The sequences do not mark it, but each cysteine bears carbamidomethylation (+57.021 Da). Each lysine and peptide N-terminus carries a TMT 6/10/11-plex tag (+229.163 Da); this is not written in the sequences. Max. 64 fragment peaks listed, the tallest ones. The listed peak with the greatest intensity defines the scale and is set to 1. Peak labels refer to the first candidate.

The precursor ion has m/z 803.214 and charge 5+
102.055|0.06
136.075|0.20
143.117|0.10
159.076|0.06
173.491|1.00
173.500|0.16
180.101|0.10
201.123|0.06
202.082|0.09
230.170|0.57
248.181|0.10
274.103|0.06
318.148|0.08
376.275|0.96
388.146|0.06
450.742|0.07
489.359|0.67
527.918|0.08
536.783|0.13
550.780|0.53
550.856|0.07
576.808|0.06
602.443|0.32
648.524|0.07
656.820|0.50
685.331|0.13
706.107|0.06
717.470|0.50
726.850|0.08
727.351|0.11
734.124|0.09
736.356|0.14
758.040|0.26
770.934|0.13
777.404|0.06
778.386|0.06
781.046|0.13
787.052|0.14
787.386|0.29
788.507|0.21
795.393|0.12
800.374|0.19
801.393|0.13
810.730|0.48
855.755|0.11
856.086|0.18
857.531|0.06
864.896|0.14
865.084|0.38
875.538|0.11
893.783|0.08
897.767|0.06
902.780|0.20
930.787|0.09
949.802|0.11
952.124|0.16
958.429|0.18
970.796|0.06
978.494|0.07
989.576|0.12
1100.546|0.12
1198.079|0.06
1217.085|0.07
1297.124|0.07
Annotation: 376.275 -> y1 +K, 489.359 -> y2 +L, 602.443 -> y3 +L, 717.470 -> y4 +D, 788.507 -> y5 +A, 875.538 -> y6 +S, 989.576 -> y7 +N, 450.742 -> b5++, 1100.546 -> b7 +AE, 550.780 -> b7++, 656.820 -> b9++ +PD, 685.331 -> b10++ +G, 800.374 -> b12++ +TE, 864.896 -> b13++ +E, 758.040 -> b16+++ +ADK, 787.052 -> b17+++ +S, 810.730 -> b18+++ +A, 1297.124 -> b19++ +Y, 865.084 -> b19+++, 902.780 -> b20+++ +L, 970.796 -> b22+++ +M(+15.99)G, 857.531 -> y6-H2O, 726.850 -> b11-H2O++, 159.076 -> int GT, 202.082 -> int NS, 274.103 -> int DGT, 318.148 -> int LM(+15.99)G, 388.146 -> int NSAD, 102.055 -> imm E, 136.075 -> imm Y, 230.170 -> whole tag, 727.351 -> b11-H2O++ isotope, 787.386 -> b17+++ isotope
Sequence: QREEQAEPDGTEEADKSAYLM(+15.99)GLNSADLLK
Estimated probability: 0.99
Calculated mass: 4011.0351 Da | Explained intensity: 66% | Bonds covered: 19 of 29 | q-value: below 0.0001 | Precursor neutral mass: 4011.034 Da

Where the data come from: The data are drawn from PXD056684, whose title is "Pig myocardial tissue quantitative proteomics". Origin (species): Sus scrofa domesticus. Experimental condition: strain: Large White; material: myocardial tissue. The proteins underwent trypsin digestion. The spectra come from Orbitrap Fusion, and fragmentation was by HCD.